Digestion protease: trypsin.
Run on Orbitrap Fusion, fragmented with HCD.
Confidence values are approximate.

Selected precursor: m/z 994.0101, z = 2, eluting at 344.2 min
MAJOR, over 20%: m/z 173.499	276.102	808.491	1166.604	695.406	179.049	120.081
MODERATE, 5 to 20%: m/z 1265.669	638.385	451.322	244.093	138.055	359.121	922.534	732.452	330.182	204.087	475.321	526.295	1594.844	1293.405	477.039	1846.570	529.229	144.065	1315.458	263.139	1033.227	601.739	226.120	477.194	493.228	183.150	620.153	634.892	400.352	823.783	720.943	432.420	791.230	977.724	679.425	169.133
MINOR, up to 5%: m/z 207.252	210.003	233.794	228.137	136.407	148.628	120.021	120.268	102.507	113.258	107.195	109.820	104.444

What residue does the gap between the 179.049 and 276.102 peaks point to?
With a residue mass of 97.053, proline (P) matches the gap of 97.053.

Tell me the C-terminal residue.
Cysteine (C).

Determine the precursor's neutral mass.
With 1.00728 as the proton mass, (m/z − 1.00728) × 2 = 1986.006 Da.

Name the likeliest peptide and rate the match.
[TMTpro]-GLYGINEDVFLSVPC[Carbamidomethyl] [99%]

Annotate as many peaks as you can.
* 179.049 = y1
* 276.102 = y2
* 475.321 = b2
* 638.385 = b3
* 695.406 = b4
* 808.491 = b5
* 922.534 = b6
* 1166.604 = b8
* 1265.669 = b9
* 1594.844 = b12-H2O
* 228.137 = IN internal
* 244.093 = NE internal
* 359.121 = NED internal
* 120.081 = Imm-F

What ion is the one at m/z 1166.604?
The ion b8 gives the peak at m/z 1166.604; it corresponds to the first 8 residues (GLYGINED), charge 1+.

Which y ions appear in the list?
y1 and y2.

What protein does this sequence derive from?
L-lactate dehydrogenase A chain (Ldha, P06151), residues 279 to 293.